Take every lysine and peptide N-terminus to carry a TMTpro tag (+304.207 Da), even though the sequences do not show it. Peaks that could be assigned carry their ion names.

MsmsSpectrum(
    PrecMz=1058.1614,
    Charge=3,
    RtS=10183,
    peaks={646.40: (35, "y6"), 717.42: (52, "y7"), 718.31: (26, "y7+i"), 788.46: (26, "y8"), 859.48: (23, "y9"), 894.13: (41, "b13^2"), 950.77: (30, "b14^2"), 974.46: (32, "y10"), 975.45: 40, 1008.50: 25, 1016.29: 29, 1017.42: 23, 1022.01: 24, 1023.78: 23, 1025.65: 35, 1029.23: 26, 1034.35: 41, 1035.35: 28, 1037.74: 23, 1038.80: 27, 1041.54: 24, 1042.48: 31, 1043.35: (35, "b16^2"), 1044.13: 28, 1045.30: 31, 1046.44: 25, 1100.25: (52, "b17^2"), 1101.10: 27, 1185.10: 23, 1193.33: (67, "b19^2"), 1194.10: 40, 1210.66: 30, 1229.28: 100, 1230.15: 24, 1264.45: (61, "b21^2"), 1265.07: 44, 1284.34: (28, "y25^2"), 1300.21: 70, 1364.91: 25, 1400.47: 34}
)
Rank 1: DWTAQFM[Oxidation]EAADEALDALDAAAAEAEAR (highly likely)
Theoretical neutral mass: 3171.4627 Da; Mass error: -0.1 ppm; Share of listed intensity explained: 36%; Bonds covered: 9 of 26; Species: Homo sapiens

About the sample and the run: This one is from Homo sapiens. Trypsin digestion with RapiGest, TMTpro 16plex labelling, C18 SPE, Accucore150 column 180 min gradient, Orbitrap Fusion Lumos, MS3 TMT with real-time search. Sample details: strain: HEK293T; material: cultured cells; extract: AHA-labelled newly synthesized proteins, streptavidin enrichment. Protein digestion was performed with trypsin. These are CID spectra acquired on Orbitrap Fusion Lumos. Fragment m/z values are accurate only to about 0.5.